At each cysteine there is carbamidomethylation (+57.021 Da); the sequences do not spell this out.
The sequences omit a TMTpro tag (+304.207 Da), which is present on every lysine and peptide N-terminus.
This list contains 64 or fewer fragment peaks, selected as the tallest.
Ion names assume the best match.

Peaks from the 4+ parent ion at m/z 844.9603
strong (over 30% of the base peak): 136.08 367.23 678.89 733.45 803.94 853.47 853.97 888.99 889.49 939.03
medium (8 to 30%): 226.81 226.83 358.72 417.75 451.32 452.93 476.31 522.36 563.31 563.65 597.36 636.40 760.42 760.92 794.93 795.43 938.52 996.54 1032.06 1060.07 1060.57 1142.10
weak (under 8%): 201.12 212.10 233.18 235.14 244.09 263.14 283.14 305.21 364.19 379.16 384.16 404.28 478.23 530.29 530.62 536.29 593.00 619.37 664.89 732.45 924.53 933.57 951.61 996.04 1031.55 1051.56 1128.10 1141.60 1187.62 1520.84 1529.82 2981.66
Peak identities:
451.32,y1 +K
522.36,y2 +A
636.40,y3 +N
733.45,y4 +P
367.23,y4^2+
417.75,y5^2+ +T
933.57,y6 +V
404.28,b1 +V
951.61,b3 +KD
476.31,b3^2+
597.36,b5^2+ +QN
678.89,b6^2+ +Y
760.42,b7^2+ +Y
803.94,b8^2+ +S
853.47,b9^2+ +V
888.99,b10^2+ +A
938.52,b11^2+ +V
619.37,y3-17
358.72,y4-17^2+
794.93,b8-18^2+
201.12,int. VT
212.10,int. PN
235.14,int. YV-28
244.09,int. DQ
263.14,int. YV
283.14,int. PNA
364.19,int. YVT
384.16,int. GYY
136.08,immonium Y
305.21,cleaved tag
760.92,b7^2+ isotope
795.43,b8-18^2+ isotope
853.97,b9^2+ isotope
889.49,b10^2+ isotope
939.03,b11^2+ isotope
Peptide: VKDQNYYSVAVNAGYYVTPNAK [confident, 99%]
Error: -4.8 ppm; Share of listed intensity explained: 80%; Backbone bonds with an ion: 15 of 21; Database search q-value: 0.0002; Neutral mass: 3375.812 Da; Residues the ladder does not order: K2-D3, Q4-N5, N12-Y16

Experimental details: Digestion of the proteins employed trypsin. The data come from Orbitrap Fusion Lumos.